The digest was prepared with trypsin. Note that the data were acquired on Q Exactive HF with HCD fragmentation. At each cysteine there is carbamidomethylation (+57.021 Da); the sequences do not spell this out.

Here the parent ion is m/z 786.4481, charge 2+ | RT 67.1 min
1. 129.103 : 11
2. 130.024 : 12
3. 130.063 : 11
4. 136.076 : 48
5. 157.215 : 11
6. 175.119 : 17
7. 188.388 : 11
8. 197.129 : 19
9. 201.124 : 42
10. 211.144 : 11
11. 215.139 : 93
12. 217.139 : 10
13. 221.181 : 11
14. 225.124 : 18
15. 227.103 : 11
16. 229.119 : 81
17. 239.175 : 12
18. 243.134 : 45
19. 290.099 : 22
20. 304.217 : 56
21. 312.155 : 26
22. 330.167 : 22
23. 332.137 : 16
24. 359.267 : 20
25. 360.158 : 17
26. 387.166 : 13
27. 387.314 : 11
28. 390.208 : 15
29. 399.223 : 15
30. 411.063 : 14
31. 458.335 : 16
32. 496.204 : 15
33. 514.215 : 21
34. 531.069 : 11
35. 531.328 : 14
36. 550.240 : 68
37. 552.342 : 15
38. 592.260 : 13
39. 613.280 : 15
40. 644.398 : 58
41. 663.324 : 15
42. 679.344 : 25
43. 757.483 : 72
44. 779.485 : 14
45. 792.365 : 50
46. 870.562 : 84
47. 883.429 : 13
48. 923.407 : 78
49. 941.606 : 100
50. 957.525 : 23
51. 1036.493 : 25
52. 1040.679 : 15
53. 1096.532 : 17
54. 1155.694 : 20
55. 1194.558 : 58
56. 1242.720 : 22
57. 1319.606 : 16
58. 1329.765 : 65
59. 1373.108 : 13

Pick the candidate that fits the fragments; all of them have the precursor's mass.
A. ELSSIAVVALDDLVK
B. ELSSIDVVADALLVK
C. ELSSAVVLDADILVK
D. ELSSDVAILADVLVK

Result: D, ELSSDVAILADVLVK. Count the b and y ions that match: 6 for A, 6 for B, 6 for C and 12 for D.

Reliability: 0.99
Fragment annotation: 941.606 (y9); 215.139 (a2); 870.562 (y8); 757.483 (y7); 1329.765 (y13); 644.398 (y6); 243.134 (b2); 201.124 (int. LS); 312.155 (b3-H2O); 1242.720 (y12); 290.099 (int. SSD); 330.167 (b3); 514.215 (b5-H2O); 359.267 (y3); 1155.694 (y11); 225.124 (b2-H2O); 458.335 (y4); 613.280 (b6-H2O); 399.223 (int. DVAI); 1040.679 (y10); 129.103 (y1-H2O)